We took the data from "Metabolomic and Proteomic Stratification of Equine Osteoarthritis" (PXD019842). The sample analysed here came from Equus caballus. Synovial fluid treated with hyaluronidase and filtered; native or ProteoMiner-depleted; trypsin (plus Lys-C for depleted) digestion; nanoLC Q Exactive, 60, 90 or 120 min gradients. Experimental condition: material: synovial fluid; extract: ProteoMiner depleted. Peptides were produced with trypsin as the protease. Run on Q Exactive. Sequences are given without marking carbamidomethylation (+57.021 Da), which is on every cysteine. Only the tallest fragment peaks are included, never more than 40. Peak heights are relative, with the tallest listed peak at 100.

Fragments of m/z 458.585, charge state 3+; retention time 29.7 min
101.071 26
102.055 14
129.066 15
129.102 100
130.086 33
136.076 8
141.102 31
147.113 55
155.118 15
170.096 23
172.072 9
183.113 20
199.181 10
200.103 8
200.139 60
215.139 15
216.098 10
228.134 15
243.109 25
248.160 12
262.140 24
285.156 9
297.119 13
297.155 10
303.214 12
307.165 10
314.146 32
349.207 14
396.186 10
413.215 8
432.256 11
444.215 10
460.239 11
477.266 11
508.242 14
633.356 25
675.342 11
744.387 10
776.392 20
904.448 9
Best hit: VNGAAISQGVQTTK
How sure: highly likely
Elemental formula: C57H100N18O21
Theoretical neutral mass: 1372.7310 Da
From protein: Immmunoglobulin lambda light chain variable region (IGL, A0A0A1E6L5)
Residues: 174-187
Species: Equus caballus
Precursor neutral mass: 1372.733 Da
Order taken from the database: V1-A5, I6-Q8, G9-V10
Ions assigned:
- 101.071: imm(Q)
- 129.102: y1-H2O
- 130.086: y1-NH3
- 147.113: y1
- 200.103: int GAA
- 243.109: int NGA
- 248.160: y2
- 285.156: int QGV
- 314.146: int NGAA
- 349.207: y3
- 396.186: b5-NH3
- 413.215: b5
- 460.239: y4-NH3
- 477.266: y4
- 633.356: y6
- 744.387: y7-NH3